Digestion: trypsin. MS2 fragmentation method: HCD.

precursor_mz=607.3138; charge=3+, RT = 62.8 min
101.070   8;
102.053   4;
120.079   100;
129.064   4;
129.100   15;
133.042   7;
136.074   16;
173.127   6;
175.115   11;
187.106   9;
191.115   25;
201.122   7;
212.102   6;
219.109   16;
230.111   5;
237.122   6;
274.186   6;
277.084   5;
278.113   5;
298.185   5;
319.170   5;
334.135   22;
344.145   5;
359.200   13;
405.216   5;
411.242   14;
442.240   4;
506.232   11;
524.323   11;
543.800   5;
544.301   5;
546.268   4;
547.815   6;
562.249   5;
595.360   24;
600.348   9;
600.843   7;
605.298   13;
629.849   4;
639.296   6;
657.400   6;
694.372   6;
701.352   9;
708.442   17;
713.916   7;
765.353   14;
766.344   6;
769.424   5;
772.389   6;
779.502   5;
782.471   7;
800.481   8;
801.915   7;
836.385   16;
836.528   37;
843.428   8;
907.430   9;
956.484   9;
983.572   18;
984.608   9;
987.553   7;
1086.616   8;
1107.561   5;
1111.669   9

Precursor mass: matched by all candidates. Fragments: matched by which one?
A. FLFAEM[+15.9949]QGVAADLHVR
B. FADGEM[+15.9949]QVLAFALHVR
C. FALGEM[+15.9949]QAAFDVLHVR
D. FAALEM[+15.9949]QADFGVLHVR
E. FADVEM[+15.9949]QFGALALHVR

E - FADVEM[+15.9949]QFGALALHVR. Matched b and y ions: 4 for A, 8 for B, 5 for C, 5 for D and 14 for E.

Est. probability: 99%
Ion assignments:
immonium F	120.079
a2	191.115
y5	595.360
b3	334.135
y9	983.572
y6	708.442
b2	219.109
b14-NH3²⁺	765.353
y3	411.242
y4	524.323
y1	175.115
immonium Q	101.070
y10-NH3²⁺	547.815
y2	274.186
y12²⁺	694.372
b5	562.249
y7	779.502
EM[+15.9949] internal	277.084
y5²⁺	298.185
DVE internal	344.145
y11²⁺	629.849
immonium E	102.053
GA internal	129.064